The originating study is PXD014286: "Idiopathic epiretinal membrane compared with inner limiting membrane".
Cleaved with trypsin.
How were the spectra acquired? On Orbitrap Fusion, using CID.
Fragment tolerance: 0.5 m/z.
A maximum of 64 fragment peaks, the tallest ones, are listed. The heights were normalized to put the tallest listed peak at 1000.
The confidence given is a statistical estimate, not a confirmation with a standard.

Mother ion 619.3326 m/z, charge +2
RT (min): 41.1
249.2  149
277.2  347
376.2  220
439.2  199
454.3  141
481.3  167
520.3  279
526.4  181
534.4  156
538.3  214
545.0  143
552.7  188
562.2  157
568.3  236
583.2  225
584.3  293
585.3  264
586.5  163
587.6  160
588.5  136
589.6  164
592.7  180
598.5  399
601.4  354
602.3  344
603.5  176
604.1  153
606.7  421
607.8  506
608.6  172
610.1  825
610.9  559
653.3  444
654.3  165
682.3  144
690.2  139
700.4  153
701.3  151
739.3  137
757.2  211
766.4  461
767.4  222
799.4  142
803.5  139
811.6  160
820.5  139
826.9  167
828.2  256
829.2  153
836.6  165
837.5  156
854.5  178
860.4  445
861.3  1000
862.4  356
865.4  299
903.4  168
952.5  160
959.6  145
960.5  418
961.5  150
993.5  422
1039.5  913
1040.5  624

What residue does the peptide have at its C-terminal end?
R = arginine.

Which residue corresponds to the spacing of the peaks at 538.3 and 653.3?
For a gap of 115.0, the match is aspartate (D), with residue mass 115.0.

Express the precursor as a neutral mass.
Computed: 1236.651 Da. Method: (m/z − 1.00728) × 2.

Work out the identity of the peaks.
439.2 y3 +YTR, 538.3 y4 +V, 653.3 y5 +D, 766.4 y6 +I, 952.5 y7 +W, 1039.5 y8 +S, 700.4 b6, 799.4 b7 +V, 454.3 b4-H2O, 682.3 b6-H2O, 520.3 y8++ or y4-H2O, 610.1 prec-H2O++, 654.3 y5 iso1, 767.4 y6 iso1, 1040.5 y8 iso1

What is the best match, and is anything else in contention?
VVSWIDVYTR
Assignment confidence: very strong

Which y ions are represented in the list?
y3, y4, y5, y6, y7 and y8.